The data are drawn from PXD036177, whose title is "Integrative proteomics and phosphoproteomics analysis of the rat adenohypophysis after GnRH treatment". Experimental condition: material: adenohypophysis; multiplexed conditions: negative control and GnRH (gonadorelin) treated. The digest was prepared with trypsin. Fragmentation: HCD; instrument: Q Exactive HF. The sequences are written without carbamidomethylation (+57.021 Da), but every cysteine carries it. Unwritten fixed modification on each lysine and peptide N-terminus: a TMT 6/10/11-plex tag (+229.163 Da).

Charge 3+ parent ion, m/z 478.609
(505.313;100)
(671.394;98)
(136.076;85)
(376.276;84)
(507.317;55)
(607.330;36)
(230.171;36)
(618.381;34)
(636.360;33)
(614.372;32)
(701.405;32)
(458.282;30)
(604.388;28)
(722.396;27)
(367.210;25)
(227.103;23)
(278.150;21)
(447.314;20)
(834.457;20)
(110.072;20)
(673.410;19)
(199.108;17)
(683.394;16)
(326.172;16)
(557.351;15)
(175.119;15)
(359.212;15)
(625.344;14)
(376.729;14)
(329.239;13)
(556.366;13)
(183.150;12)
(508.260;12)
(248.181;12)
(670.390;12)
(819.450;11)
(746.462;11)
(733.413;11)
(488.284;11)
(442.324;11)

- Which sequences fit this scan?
  LDVGSPEMK 99%

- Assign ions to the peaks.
  230.171: intact tag; 367.210: y4++; 376.276: y1+; 458.282: b2+; 507.317: y2+; 557.351: b3+; 614.372: b4+; 636.360: y3+; 673.410: a5+; 683.394: b5-H2O+; 701.405: b5+; 733.413: y4+

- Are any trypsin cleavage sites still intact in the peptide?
  It has none.

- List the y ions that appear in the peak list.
  y1, y2, y3 and y4.

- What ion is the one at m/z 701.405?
  m/z 701.405 represents b5+, namely the first 5 residues (LDVGS), charge 1+.